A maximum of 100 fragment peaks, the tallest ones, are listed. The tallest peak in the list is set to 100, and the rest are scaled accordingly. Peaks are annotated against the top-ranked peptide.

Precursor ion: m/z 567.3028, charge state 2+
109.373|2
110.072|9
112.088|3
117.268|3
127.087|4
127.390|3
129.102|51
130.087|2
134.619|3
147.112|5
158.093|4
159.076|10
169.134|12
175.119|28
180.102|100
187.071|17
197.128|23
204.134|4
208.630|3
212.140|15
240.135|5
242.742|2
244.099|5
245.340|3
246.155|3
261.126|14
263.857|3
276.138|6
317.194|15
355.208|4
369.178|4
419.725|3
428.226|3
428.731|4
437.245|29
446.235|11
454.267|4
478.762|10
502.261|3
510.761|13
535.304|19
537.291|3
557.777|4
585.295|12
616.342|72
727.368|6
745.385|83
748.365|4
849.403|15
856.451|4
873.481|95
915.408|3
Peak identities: 112.088 Imm-R-NH3, 158.093 y1-NH3, 159.076 int(EG-CO), 175.119 y1, 187.071 int(EG), 197.128 b2-CH4SO, 246.155 y2, 261.126 b2, 276.138 int(M[Oxidation]K), 317.194 y3, 428.226 y4-H2O, 428.731 y8-NH3 2+, 437.245 y8 2+, 446.235 y4, 454.267 b4-CH4SO, 478.762 y9-CH4SO 2+, 510.761 y9 2+, 535.304 precursor-CH4SO 2+, 616.342 y6, 727.368 y7-H2O, 745.385 y7, 856.451 y8-NH3, 873.481 y8
Proposed sequence: LM[Oxidation]KEGLEAAR (99%)
Mods: oxidation on M2; Chemical formula: C47H84N14O16S; Error: +0.0 ppm; Matched intensity: 62%; Protein: Betaine--homocysteine S-methyltransferase 1 (BHMT, Q93088); Residues: 230-239; Species: Homo sapiens; Neutral mass: 1132.591 Da; Order not fixed by the main ion series: G5-L6

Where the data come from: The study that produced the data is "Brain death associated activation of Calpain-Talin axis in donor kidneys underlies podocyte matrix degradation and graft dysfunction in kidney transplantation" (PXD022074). Species sampled: Homo sapiens. Recorded for this sample: run type: fraction series; material: kidney cortex biopsy, pooled; fraction: gel slice 15. Cleavage enzyme: trypsin. The experiment used Q Exactive HF as its mass spectrometer.